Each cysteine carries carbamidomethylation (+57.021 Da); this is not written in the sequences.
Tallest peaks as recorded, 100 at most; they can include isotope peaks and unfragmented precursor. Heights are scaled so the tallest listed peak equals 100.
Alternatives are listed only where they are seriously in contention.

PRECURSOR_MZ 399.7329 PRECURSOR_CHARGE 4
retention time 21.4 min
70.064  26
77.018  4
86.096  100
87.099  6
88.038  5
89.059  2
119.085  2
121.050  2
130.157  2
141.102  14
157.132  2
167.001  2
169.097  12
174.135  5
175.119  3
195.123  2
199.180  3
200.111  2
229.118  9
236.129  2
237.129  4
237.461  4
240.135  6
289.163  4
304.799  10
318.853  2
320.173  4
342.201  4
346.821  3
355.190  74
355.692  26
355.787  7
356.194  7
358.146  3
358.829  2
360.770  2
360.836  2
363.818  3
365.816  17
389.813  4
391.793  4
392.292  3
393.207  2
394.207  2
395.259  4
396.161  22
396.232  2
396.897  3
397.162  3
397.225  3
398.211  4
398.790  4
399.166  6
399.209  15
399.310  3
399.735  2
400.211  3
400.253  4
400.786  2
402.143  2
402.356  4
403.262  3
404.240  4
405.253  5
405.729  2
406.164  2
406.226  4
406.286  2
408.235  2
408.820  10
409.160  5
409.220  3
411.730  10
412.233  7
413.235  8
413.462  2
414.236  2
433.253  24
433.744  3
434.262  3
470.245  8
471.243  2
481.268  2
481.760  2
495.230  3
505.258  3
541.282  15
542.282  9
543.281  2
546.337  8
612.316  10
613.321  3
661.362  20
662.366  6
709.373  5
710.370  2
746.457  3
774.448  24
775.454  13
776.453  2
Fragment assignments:
P immonium	70.06
L/I immonium	86.10
L/I immonium iso1	87.10
D immonium	88.04
internal-PA-CO	141.10
internal-PA	169.10
y1	175.12
y3²⁺	200.11
internal-LD	229.12
y7³⁺	237.13
internal-PAA	240.14
b2	320.17
internal-LLD	342.20
y7²⁺	355.19
y7²⁺ iso1	355.69
y7²⁺ iso2	356.19
a3	405.25
y8²⁺	411.73
y8²⁺ iso1	412.23
b3	433.25
y4	470.25
y5	541.28
y5 iso1	542.28
y5 iso2	543.28
b4	546.34
y6	612.32
y6 iso1	613.32
b5	661.36
b5 iso1	662.37
y7	709.37
y7 iso1	710.37
a6	746.46
b6	774.45
b6 iso1	775.45
b6 iso2	776.45
ID: RYLLDLLPAAASHR
Confidence: 99%
Modifications: none | Theoretical neutral mass: 1594.8944 Da | Explained intensity: 65% | Bond coverage: 11 of 13 | Neutral mass: 1594.902 Da | Order not shown by the fragments: R1-Y2, S12-H13

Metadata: Digestion: trypsin. The experiment used CID for fragmentation.